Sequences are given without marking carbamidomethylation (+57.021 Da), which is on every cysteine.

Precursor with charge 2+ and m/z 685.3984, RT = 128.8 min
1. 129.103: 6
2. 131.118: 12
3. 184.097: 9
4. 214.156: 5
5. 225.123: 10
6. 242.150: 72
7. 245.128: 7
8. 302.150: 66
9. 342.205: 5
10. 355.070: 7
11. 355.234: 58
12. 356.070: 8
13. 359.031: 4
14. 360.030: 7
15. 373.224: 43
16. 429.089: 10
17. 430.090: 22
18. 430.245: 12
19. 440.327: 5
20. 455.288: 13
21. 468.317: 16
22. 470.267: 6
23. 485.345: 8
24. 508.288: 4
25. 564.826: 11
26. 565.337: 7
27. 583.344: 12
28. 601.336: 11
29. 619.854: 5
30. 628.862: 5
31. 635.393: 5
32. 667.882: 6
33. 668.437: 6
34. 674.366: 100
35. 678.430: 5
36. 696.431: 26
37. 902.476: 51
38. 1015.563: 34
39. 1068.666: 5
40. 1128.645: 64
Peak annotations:
- 302.15: y2
- 430.25: y3
- 674.37: y5
- 902.48: y6
- 1015.56: y7
- 508.29: y7^2+
- 1128.65: y8
- 564.83: y8^2+
- 628.86: y9^2+
- 242.15: b2
- 355.23: b3
- 468.32: b4
- 696.43: b5
- 225.12: b2-NH3
- 214.16: a2
- 668.44: a5
- 245.13: internal-PF
- 342.21: internal-LK(succ)
- 373.22: internal-PFK
- 455.29: internal-LLK(succ)
- 583.34: internal-QLLK(succ)
- 601.34: internal-K(succ)PFK
Proposed peptide: LQLLK(succ)PFKPW
Confidence: 0.90
Modifications: succinylation on K5
Chemical formula: C69H104N14O15
Calculated mass: 1368.7806 Da
Precursor error: +1.2 ppm
Matched intensity: 82%
Backbone bonds with an ion: 7 of 9
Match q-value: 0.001
Precursor neutral mass: 1368.782 Da
Peptide ends: one end was not made by the enzyme
Order not fixed by the main ion series: P6-F7, P9-W10

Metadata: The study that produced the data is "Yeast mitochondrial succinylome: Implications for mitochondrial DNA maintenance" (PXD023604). The analysed material came from Saccharomyces cerevisiae. The study maps lysine succinylation of proteins in purified mitochondria of Saccharomyces cerevisiae. Mitoplasts from wild type and an LSC1 deletion strain (succinyl-CoA ligase subunit) were analysed in biological triplicates, with anti-succinyllysine enrichment and a protein background aliquot. Mitoplast proteins acetone-precipitated, reduced, alkylated, trypsin-digested, oxidised with H2O2, C18 SPE; 5% kept for protein background, 95% enriched with anti-succinyllysine antibody resin; LC-MS/MS on LTQ Orbitrap Elite. The digesting enzyme was trypsin. Fragmentation: HCD; instrument: LTQ Orbitrap Elite.